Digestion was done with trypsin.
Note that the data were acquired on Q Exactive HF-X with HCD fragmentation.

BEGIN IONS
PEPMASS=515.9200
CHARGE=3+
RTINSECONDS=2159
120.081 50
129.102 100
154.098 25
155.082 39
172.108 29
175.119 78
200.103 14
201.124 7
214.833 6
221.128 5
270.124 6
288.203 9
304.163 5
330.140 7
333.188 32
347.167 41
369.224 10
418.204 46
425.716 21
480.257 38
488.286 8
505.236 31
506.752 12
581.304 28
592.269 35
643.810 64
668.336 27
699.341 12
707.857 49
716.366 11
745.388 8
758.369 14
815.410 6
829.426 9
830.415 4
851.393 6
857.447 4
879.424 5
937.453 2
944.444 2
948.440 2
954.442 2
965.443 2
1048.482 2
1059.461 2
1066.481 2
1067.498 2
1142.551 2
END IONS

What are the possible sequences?
- MKARDEFSTFGTR: almost certain, 99%

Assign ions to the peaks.
120.081 (imm(F)); 175.119 (y1); 333.188 (y3); 480.257 (y4); 581.304 (y5); 643.810 (y11^2); 668.336 (y6); 699.341 (y12-NH3^2); 707.857 (y12^2); 815.410 (y7); 937.453 (a8); 944.444 (y8); 965.443 (b8); 1048.482 (b9-H2O); 1059.461 (y9)

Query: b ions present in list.
b8.

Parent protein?
Calcium homeostasis endoplasmic reticulum protein (Cherp, Q8CGZ0), residues 918 to 930.